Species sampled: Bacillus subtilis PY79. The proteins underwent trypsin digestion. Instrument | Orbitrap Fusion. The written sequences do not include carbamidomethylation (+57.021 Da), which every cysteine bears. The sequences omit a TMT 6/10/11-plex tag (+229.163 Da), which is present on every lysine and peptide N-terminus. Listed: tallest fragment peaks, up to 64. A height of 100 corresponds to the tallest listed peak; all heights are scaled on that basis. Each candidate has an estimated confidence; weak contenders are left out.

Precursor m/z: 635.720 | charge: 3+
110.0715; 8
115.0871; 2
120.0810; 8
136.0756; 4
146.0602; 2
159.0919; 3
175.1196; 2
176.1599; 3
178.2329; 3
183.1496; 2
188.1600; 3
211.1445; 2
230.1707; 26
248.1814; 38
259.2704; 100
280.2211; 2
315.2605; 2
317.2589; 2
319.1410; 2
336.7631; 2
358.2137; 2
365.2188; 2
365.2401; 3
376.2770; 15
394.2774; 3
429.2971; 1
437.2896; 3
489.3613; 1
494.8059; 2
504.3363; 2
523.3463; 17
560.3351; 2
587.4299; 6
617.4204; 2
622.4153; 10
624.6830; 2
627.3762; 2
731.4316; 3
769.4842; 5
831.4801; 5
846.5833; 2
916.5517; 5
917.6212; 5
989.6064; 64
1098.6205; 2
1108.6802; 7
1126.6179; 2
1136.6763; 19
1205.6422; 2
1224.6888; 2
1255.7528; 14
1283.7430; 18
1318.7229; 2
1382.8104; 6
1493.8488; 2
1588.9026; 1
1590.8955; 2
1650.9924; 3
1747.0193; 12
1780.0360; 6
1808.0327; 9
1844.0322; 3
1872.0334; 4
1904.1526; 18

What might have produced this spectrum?
KLSSDFFVFK
Conf.: confident

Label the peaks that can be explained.
376.2770 -> y1, 523.3463 -> y2, 622.4153 -> y3, 769.4842 -> y4, 916.5517 -> y5, 1205.6422 -> y8, 1318.7229 -> y9, 587.4299 -> b1, 394.2774 -> b3^2+, 989.6064 -> b5, 1136.6763 -> b6, 1283.7430 -> b7, 1382.8104 -> b8, 1108.6802 -> a6, 1255.7528 -> a7, 120.0810 -> F immonium, 230.1707 -> tag ion

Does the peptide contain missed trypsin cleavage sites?
Yes: after K1 (1 in all).